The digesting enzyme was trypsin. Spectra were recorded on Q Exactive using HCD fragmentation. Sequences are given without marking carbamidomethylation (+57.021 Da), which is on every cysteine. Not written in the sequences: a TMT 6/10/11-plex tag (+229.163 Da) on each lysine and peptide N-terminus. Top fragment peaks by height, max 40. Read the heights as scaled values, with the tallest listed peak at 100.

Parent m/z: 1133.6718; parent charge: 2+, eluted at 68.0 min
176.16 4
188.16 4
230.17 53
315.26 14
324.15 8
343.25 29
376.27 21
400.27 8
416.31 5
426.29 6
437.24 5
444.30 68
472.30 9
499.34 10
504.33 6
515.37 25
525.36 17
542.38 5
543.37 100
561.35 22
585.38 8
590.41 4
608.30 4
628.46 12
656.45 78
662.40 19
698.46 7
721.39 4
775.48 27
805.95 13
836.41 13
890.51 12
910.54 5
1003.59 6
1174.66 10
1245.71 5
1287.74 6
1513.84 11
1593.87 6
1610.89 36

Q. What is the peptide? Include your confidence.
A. LTVLPPELGNLDLTGQK, 0.99

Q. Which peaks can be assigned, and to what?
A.
ion	m/z
cleaved tag	230.17
a1	315.26
int. PPE	324.15
b1	343.25
y1	376.27
a2	416.31
b2-H2O	426.29
int. LPPE	437.24
b2	444.30
y2	504.33
a3	515.37
b3-H2O	525.36
b3	543.37
y3	561.35
int. PPELGN	608.30
a4	628.46
b4	656.45
y4	662.40
y5	775.48
y13^2	805.95
y6	890.51
y7	1003.59
y9	1174.66
y10	1287.74
y12	1513.84
y13-NH3	1593.87
y13	1610.89

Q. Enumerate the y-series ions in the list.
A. y1, y2, y3, y4, y5, y6, y7, y9, y10, y12 and y13.

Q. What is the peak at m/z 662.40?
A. Ion: y4. m/z: 662.40. Corresponds to the last 4 residues (TGQK), charge 1+.

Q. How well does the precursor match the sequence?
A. The calculated m/z comes out at 1133.6748, for an error of -2.6 ppm.

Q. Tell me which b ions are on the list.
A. b1, b2, b3 and b4.